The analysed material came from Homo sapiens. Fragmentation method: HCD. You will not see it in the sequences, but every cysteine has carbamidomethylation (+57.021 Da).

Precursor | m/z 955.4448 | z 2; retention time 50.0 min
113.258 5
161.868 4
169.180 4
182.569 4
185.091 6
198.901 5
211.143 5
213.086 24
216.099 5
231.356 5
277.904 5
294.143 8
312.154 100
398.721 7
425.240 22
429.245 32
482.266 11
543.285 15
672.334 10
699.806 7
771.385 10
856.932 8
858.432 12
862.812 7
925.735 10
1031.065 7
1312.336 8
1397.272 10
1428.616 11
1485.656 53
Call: DPVLGEDYYSVENPANK
How sure: high
Elemental formula: C84H124N20O31
Mass error: +0.5 ppm
Share of listed intensity explained: 74%
Backbone bonds with an ion: 9 of 16
Protein: Interleukin-1 receptor type 1 (IL1R1, P14778)
Residues: 271-287
Measured neutral mass: 1908.875 Da
Ions assigned:
a2	185.091
b2	213.086
b3-H2O	294.143
b3	312.154
b4	425.240
y4	429.245
b5	482.266
y5	543.285
y6	672.334
y7	771.385
y8	858.432
y12	1428.616
y13	1485.656